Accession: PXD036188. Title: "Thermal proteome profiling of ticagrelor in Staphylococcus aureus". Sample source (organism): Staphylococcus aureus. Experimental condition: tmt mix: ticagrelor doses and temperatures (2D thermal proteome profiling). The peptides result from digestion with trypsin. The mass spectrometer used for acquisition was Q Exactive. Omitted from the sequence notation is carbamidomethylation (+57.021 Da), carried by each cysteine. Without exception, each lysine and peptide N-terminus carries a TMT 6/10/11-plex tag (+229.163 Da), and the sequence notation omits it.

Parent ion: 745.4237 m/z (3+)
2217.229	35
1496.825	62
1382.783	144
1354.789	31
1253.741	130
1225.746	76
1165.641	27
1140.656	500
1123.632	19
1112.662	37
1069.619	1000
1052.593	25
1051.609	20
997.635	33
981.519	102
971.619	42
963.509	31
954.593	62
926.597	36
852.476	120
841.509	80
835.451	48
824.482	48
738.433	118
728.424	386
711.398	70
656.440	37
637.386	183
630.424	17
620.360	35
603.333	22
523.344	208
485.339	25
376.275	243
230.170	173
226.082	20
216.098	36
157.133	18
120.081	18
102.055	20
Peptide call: VRQDILDAIENTNFK, 0.99
PTMs: only the fixed ones
Mass error: +0.9 ppm
Share of listed intensity explained: 95%
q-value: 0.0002
Measured neutral mass: 2233.249 Da
Order taken from the database: V1-R2, Q3-D4
Peak annotations:
2217.229	35 = none
1496.825	62 = b11
1382.783	144 = b10
1354.789	31 = a10
1253.741	130 = b9
1225.746	76 = a9
1165.641	27 = y8
1140.656	500 = b8
1123.632	19 = b8-NH3
1112.662	37 = a8
1069.619	1000 = b7
1052.593	25 = b7-NH3
1051.609	20 = b7-H2O
997.635	33 = none
981.519	102 = y6
971.619	42 = none
963.509	31 = y6-H2O
954.593	62 = b6
926.597	36 = a6
852.476	120 = y5
841.509	80 = b5
835.451	48 = y5-NH3
824.482	48 = b5-NH3
738.433	118 = y4
728.424	386 = b4
711.398	70 = b4-NH3
656.440	37 = none
637.386	183 = y3
630.424	17 = none
620.360	35 = y3-NH3
603.333	22 = none
523.344	208 = y2
485.339	25 = b2
376.275	243 = y1
230.170	173 = tag ion
226.082	20 = none
216.098	36 = int NT
157.133	18 = none
120.081	18 = immonium F
102.055	20 = immonium E